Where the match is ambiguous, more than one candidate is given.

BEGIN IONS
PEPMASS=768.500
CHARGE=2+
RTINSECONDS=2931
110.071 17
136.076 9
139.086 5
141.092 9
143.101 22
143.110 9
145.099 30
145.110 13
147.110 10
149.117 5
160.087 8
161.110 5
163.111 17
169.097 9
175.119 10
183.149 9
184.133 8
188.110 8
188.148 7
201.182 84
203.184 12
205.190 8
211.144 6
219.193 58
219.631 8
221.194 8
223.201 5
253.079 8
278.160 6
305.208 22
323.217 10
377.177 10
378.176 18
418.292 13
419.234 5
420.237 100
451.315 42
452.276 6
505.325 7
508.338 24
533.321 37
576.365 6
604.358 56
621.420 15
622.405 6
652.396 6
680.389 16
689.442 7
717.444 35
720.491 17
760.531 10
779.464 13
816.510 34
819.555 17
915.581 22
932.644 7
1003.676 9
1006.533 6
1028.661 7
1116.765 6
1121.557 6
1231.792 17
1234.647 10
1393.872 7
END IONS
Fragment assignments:
- b1, 420.237
- y1, 451.315
- a2, 505.325
- y2, 508.338
- b2, 533.321
- a3, 576.365
- b3, 604.358
- y3, 621.420
- a4, 689.442
- b4, 717.444
- y4, 720.491
- b5, 816.510
- y5, 819.555
- b6, 915.581
- y6, 932.644
- y7, 1003.676
- b7, 1028.661
- y8, 1116.765
Top candidate: (itraq8)-DIALVVLGK(itraq8)
Certainty: secure
PTMs: an iTRAQ 8-plex tag on the N-terminus and an iTRAQ 8-plex tag on K9
Chemical formula: C57[13C]14H126N16[15N]2O18
Explained intensity: 43%
Bonds covered: 8 of 8
Source protein: Putative thiopurine S-methyltransferase (C7M84_021881, A0A3R7PXU5)
Position in protein: 158-166
Neutral mass: 1534.985 Da

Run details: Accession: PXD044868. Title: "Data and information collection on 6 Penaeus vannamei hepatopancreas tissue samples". The sample is from Penaeus vannamei. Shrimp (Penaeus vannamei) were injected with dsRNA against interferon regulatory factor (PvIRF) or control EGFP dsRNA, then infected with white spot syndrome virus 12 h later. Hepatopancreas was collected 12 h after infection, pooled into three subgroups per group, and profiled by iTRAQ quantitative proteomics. Recorded for this sample: material: hepatopancreas; treatment: white spot syndrome virus infection; time: 12 h post infection. The digest was prepared with trypsin. MS/MS acquired on Q Exactive HF.